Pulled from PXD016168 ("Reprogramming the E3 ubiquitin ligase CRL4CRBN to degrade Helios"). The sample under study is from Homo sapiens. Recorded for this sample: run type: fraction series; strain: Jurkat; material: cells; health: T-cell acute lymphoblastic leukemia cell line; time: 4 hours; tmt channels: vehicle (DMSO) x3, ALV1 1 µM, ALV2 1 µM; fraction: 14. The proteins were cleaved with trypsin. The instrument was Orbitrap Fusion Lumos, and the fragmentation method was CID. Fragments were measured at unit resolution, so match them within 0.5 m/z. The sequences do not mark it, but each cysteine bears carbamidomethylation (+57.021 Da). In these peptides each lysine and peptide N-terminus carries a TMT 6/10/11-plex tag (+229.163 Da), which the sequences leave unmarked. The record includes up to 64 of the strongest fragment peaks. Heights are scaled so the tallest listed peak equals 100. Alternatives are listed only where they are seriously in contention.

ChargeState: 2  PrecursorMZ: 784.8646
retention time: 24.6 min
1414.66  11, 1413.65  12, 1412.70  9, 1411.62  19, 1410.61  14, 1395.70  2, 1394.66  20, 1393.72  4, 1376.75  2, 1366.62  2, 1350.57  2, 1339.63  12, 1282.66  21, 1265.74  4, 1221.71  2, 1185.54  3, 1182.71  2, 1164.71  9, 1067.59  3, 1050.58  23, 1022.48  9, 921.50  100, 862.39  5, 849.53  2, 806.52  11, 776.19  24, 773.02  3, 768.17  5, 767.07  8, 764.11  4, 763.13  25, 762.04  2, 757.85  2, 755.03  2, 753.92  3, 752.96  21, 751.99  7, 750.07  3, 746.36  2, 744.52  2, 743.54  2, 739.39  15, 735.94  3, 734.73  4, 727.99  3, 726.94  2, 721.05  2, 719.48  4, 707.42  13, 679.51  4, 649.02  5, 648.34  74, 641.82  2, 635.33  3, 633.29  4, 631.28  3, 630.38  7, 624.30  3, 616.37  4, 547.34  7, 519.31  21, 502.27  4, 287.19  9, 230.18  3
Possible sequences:
- GPYCVDENTER, 99%
Mods: only the fixed ones
Monoisotopic mass: 1567.7140 Da
Precursor mass error: +0.4 ppm
Matched intensity: 61%
Bond coverage: 10 of 10
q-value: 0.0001
Source protein: Protein naked cuticle homolog 2 (NKD2, Q969F2)
Observed mass: 1567.715 Da
Residues the ladder does not order: none
Identified fragments:
1414.66  11 ?, 1413.65  12 ?, 1412.70  9 ?, 1411.62  19 ?, 1410.61  14 ?, 1395.70  2 b10 isotope, 1394.66  20 b10, 1393.72  4 ?, 1376.75  2 b10-H2O, 1366.62  2 ?, 1350.57  2 ?, 1339.63  12 ?, 1282.66  21 y10, 1265.74  4 b9, 1221.71  2 ?, 1185.54  3 y9, 1182.71  2 ?, 1164.71  9 b8, 1067.59  3 ?, 1050.58  23 b7, 1022.48  9 y8, 921.50  100 b6, 862.39  5 y7, 849.53  2 ?, 806.52  11 b5, 776.19  24 p-H2O 2+, 773.02  3 ?, 768.17  5 ?, 767.07  8 ?, 764.11  4 ?, 763.13  25 ?, 762.04  2 ?, 757.85  2 ?, 755.03  2 ?, 753.92  3 ?, 752.96  21 ?, 751.99  7 ?, 750.07  3 ?, 746.36  2 y6-NH3, 744.52  2 ?, 743.54  2 ?, 739.39  15 ?, 735.94  3 ?, 734.73  4 ?, 727.99  3 ?, 726.94  2 ?, 721.05  2 ?, 719.48  4 ?, 707.42  13 b4, 679.51  4 a4, 649.02  5 ?, 648.34  74 y5, 641.82  2 ?, 635.33  3 ?, 633.29  4 ?, 631.28  3 ?, 630.38  7 y5-H2O, 624.30  3 ?, 616.37  4 ?, 547.34  7 b3, 519.31  21 y4, 502.27  4 y4-NH3, 287.19  9 b1 or y2-NH3, 230.18  3 ?